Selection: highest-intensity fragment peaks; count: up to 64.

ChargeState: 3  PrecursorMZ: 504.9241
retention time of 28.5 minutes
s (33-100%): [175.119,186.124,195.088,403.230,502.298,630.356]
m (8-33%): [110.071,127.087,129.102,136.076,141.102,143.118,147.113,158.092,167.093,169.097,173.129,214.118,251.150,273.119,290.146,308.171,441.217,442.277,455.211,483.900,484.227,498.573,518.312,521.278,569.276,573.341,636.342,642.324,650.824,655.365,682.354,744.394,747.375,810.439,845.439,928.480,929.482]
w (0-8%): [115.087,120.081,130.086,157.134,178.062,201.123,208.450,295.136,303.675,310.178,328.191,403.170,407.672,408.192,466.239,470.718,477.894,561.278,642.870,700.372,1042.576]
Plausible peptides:
1) NVGHLM[Oxidation]TNGAVLDR | 99%
PTMs: oxidation on M6 | Elemental formula: C62H105N21O21S | Theoretical neutral mass: 1511.7515 Da | Share of listed intensity explained: 61% | Bond coverage: 10 of 13 | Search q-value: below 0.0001 | Observed mass: 1511.750 Da
Assigned peaks:
| m/z | ion |
|---|---|
| 175.12 | y1 |
| 290.15 | y2 |
| 403.23 | y3 |
| 502.30 | y4 |
| 573.34 | y5 |
| 630.36 | y6 |
| 744.39 | y7 |
| 845.44 | y8 |
| 214.12 | b2 |
| 521.28 | b5 |
| 470.72 | b9++ |
| 158.09 | y1-NH3 |
| 273.12 | y2-NH3 |
| 928.48 | y9-CH4SO |
| 186.12 | a2 |
| 167.09 | int. GH-CO |
| 195.09 | int. GH |
| 251.15 | int. HL |
| 308.17 | int. GHL |
| 110.07 | Imm-H |
| 929.48 | y9-CH4SO iso1 |

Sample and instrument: Origin (species): Burkholderia sp. H5.7(2011). Recorded for this sample: strain: SRS-46; genome: SAMN08567954; material: cells; treatment: uranyl nitrate; dose: 1000 µM uranium; time: 1 day; medium: 4 M medium with 0.04% yeast extract. The sample was digested using trypsin. Mass spectrometer used: Q Exactive.